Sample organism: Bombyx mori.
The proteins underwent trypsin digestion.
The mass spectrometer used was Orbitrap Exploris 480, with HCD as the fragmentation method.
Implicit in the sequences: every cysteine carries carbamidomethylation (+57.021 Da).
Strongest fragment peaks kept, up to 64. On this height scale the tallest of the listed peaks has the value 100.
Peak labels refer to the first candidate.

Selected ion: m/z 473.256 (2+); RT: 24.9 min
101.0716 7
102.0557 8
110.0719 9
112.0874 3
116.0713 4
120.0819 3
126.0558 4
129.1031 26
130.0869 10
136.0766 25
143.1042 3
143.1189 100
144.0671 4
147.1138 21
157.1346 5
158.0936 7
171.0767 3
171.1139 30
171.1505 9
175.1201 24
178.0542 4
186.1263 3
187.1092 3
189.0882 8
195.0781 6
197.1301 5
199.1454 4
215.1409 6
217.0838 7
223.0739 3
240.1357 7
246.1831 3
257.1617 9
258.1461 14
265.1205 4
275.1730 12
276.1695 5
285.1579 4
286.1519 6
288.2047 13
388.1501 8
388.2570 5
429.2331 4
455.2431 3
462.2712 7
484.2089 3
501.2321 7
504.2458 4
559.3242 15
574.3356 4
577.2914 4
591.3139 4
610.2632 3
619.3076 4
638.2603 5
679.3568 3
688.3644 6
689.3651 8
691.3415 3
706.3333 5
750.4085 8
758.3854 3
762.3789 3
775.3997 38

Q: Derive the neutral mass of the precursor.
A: 944.497 Da, i.e. (m/z − 1.00728) × 2.

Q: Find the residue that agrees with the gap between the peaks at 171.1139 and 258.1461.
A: A residue mass of 87.0320, that of serine (S), matches the observed gap of 87.0322.

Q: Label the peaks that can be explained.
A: 101.0716 (immonium Q) | 102.0557 (immonium E) | 129.1031 (y1-H2O+) | 130.0869 (y1-NH3+) | 143.1189 (a2+) | 147.1138 (y1+) | 171.1139 (b2+) | 187.1092 (VS internal) | 189.0882 (SE-CO internal) | 217.0838 (SE internal) | 240.1357 (b3-H2O+) | 257.1617 (y2-H2O+) | 258.1461 (b3+) | 275.1730 (y2+) | 285.1579 (GNI internal) | 388.1501 (SEGN internal) | 388.2570 (y3+) | 559.3242 (y5+) | 688.3644 (y6+) | 775.3997 (y7+)

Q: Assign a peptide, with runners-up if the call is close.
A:
- AVSEGNIQK: 0.99